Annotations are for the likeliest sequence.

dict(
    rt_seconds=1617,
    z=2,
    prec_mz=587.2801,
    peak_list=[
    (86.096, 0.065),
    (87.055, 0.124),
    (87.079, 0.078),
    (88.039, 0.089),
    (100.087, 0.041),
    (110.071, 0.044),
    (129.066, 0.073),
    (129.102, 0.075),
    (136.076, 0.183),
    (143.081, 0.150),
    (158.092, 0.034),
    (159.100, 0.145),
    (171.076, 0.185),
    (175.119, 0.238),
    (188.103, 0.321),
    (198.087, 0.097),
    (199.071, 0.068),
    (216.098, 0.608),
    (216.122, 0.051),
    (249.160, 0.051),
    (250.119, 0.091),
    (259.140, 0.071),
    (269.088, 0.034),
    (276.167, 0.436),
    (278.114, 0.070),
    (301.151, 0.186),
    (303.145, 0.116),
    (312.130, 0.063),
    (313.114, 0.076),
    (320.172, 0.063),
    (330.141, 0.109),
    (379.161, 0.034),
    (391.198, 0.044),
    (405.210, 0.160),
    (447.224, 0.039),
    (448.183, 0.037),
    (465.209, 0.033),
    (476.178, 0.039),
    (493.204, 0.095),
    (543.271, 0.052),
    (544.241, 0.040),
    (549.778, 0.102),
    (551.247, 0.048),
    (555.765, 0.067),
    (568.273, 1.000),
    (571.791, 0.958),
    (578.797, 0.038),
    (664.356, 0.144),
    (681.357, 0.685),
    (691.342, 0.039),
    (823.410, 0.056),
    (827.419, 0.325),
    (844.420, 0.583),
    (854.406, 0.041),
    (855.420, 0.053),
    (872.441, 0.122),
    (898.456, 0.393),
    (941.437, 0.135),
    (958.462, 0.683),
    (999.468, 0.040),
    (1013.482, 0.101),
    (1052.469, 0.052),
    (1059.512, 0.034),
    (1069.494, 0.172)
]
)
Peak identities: 175.119 -> y1, 276.167 -> y2, 405.210 -> y3, 568.273 -> y4, 681.357 -> y5, 844.420 -> y6, 958.462 -> y7, 1059.512 -> y8, 216.098 -> b2, 330.141 -> b3, 493.204 -> b4, 158.092 -> y1-NH3, 259.140 -> y2-NH3, 551.247 -> y4-NH3, 941.437 -> y7-NH3, 198.087 -> b2-H2O, 199.071 -> b2-NH3, 312.130 -> b3-H2O, 313.114 -> b3-NH3, 476.178 -> b4-NH3, 87.055 -> a1, 188.103 -> a2, 465.209 -> a4, 250.119 -> NY-CO internal, 278.114 -> NY internal, 379.161 -> TNY internal, 391.198 -> NYI internal, 86.096 -> Imm-L/I, 136.076 -> Imm-Y
ID: NTNYIYETR
Certainty: confident
Modified residues: none
Chemical formula: C51H76N14O18
Intensity explained: 59%
Precursor neutral mass: 1172.546 Da
Residues the ladder does not order: none

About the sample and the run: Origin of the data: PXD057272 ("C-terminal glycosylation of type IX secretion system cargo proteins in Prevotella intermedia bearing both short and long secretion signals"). Species: Prevotella intermedia ATCC 25611 = DSM 20706. Sample details: strain: ATCC 25611; medium: brain-heart infusion and tryptic soy broth with hemin, vitamin K and cysteine; time: 24 h growth. Enzyme used for proteolysis: trypsin. MS instrument: Orbitrap Fusion Lumos.